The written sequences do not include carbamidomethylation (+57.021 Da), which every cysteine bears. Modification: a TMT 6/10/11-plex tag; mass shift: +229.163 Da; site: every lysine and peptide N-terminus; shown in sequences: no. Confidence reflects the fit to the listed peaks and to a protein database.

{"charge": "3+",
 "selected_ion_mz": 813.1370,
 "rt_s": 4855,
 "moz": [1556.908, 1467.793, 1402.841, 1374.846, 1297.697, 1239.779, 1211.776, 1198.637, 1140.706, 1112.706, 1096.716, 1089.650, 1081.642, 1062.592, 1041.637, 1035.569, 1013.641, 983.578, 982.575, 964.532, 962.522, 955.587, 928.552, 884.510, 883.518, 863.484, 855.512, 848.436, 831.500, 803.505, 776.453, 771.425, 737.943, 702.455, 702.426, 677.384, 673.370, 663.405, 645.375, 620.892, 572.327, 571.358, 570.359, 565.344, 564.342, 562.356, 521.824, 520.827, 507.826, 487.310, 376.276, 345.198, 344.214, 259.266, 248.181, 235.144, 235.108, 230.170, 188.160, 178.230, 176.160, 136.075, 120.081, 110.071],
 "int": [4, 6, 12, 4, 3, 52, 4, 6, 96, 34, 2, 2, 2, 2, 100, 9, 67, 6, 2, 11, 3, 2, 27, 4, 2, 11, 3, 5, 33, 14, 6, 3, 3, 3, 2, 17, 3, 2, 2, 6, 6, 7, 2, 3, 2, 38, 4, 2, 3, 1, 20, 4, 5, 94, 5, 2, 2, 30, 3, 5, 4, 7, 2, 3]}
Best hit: DKEPLVVYATSVDWK
ID confidence: firm
Modified residues: only the fixed ones
Molecular formula: C105[13C]12H184N21[15N]3O31
Monoisotopic mass: 2436.3873 Da
Bonds covered: 14 of 14
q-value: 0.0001
Explained peaks:
mz,ion
136.08,imm(Y)
230.17,whole tag
235.11,int(YA)
345.20,b1
376.28,y1
487.31,int(KE)
562.36,y2
677.38,y3
702.46,b2
776.45,y4
803.51,a3
831.50,b3
863.48,y5
928.55,b4
964.53,y6
1013.64,a5
1035.57,y7
1041.64,b5
1112.71,a6
1140.71,b6
1198.64,y8
1211.78,a7
1239.78,b7
1297.70,y9
1374.85,a8
1402.84,b8
1556.91,b10-H2O
Another precursor seems to contribute: NIDFEIVGMK/2 at m/z 812.46, with y3 564.34, b3 572.33, y4 663.41, b5 848.44

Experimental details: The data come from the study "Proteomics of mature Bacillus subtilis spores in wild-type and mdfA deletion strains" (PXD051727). Taxonomy: Bacillus subtilis PY79. Sample details: strain: PY79; material: mature spores; extract: high pH reversed-phase peptide fraction; fraction: 5. Enzymatic digestion was performed using trypsin. The peptides were measured on Orbitrap Fusion.